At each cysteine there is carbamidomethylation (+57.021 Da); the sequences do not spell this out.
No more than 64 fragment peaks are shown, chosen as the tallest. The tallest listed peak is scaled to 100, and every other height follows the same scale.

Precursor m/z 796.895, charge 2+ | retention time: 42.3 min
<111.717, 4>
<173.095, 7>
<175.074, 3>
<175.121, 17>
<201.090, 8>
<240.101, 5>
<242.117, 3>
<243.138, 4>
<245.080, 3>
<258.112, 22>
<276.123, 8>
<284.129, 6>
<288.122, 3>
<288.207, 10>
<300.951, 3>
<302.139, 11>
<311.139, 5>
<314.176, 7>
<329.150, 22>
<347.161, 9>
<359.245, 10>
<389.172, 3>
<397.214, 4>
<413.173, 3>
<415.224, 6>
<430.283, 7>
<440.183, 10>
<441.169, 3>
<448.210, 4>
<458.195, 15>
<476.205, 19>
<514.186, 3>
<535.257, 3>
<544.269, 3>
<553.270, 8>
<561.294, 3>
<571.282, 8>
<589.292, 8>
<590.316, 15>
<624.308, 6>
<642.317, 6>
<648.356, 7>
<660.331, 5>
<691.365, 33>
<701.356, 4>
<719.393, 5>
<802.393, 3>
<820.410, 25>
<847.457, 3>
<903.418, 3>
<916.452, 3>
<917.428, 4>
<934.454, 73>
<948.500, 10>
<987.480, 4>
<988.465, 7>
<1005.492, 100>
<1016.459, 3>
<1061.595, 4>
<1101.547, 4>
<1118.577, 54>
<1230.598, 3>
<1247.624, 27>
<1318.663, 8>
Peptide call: DEESAITQAPYNVR
Match probability: 90%
Modified residues: none | Formula: C67H105N19O26 | Bond coverage: 7 of 13 | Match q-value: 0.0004 | Measured neutral mass: 1591.775 Da
Explained peaks: 175.121 y1; 245.080 b2; 514.186 b5-H2O; 648.356 y5; 719.393 y6; 847.457 y7; 948.500 y8; 1061.595 y9
Likely co-fragmented peptide: SSTAELANETCAAIR/2 at m/z 797.39, with 175.074 b2; 276.123 b3; 288.207 y2; 347.161 b4; 359.245 y3; 430.283 y4; 476.205 b5; 589.292 b6; 590.316 y5; 660.331 b7; 691.365 y6; 820.410 y7; 903.418 b9; 934.454 y8; 1005.492 y9; 1118.577 y10; 1247.624 y11; 1318.663 y12

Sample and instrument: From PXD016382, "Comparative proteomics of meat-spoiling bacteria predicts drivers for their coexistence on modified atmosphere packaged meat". Sample conditions: material: bacterial cells; medium: meat simulation medium; time: exponential growth phase. The proteins were cleaved with trypsin. Instrument = Q Exactive HF-X; fragmentation = HCD.